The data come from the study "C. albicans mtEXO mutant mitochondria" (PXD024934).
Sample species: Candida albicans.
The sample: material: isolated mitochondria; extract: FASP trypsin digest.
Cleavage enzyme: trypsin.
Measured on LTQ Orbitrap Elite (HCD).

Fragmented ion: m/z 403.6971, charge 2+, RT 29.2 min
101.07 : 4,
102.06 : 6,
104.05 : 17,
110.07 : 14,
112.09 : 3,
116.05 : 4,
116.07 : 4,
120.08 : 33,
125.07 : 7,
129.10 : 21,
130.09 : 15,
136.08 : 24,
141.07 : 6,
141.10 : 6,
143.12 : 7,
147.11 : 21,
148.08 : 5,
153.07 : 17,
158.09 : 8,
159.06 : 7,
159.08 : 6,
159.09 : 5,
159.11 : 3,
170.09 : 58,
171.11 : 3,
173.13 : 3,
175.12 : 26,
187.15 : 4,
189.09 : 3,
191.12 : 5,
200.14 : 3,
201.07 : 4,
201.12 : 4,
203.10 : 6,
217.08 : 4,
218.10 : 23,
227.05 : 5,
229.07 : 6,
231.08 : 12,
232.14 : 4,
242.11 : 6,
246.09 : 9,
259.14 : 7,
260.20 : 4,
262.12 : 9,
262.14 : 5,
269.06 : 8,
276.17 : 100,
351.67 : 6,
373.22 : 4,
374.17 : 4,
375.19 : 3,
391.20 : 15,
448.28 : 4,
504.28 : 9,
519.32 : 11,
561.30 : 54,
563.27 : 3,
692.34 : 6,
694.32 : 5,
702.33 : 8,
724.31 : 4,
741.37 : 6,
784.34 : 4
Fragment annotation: y2 = 276.17 | y5 = 561.30 | y1 = 175.12 | a2 = 218.10 | imm. M = 104.05 | y3 = 391.20 | y4 = 504.28 | b2 = 246.09 | y1-NH3 = 158.09 | y2-NH3 = 259.14 | y6 = 692.34 | b2-NH3 = 229.07 | y3-NH3 = 374.17 | imm. R-NH3 = 112.09
Possible peptides:
* NMGIDTR: very high
Molecular formula: C31H55N11O12S
Calculated monoisotopic mass: 805.3752 Da
From protein: Small ribosomal subunit protein mS41 (FYV4, Q5A8X7)
Position in protein: 95-101
Observed mass: 805.380 Da